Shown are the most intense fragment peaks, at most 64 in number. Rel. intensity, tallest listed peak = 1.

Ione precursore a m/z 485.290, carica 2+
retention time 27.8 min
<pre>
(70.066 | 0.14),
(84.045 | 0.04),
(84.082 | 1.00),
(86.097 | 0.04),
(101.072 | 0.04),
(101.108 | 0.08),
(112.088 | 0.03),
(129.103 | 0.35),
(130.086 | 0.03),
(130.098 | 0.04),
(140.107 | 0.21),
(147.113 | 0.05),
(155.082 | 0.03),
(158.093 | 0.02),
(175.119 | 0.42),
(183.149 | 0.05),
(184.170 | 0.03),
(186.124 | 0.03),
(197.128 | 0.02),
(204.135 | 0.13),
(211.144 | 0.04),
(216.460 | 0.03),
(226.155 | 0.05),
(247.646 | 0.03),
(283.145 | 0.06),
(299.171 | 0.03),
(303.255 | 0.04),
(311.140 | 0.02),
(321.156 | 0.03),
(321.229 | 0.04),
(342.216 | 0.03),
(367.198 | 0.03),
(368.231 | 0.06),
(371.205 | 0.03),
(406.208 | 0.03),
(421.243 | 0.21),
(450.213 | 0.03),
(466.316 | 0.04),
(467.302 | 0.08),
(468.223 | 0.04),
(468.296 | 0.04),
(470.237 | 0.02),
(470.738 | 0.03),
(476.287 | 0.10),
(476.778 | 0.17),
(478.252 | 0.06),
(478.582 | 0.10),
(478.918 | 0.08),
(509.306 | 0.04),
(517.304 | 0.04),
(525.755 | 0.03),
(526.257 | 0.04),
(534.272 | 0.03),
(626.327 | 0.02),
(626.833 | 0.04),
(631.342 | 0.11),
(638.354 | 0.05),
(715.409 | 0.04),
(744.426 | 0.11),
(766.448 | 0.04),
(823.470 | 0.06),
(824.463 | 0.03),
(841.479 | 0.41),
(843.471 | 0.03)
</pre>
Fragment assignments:
147.113 → y1
204.135 → y2
517.304 → y4
631.342 → y5
744.426 → y6
841.479 → y7
421.243 → y7++
226.155 → b2
766.448 → b6
823.470 → b7
129.103 → y1-H2O
130.086 → y1-NH3
186.124 → y2-H2O
321.229 → b3-H2O
101.108 → a1
476.287 → parent-H2O++
476.778 → parent-NH3++
509.306 → int PLNK[Propionyl]
638.354 → int PLNK[Propionyl]E
70.066 → P immonium
84.045 → E-H2O immonium
84.082 → K-NH3 immonium
86.097 → L/I immonium
Plausible peptides:
#1 KPLNK[Propionyl]EGK (fairly high)
Monoisotopic mass: 968.5655 Da
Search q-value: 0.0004
Protein match: Small ribosomal subunit protein eS6 (RPS6, P62753)
Organism: Homo sapiens
Residues whose order the peaks leave open: K5-E6

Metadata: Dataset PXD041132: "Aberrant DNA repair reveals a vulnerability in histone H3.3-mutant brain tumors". The analysed material came from Homo sapiens. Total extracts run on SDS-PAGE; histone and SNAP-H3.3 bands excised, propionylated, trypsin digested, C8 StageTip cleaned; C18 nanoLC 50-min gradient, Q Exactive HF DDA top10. Conditions of this sample: strain: U2OS; material: cells (histone gel bands from total extract). The digesting enzyme was trypsin. Instrument: Q Exactive HF, HCD.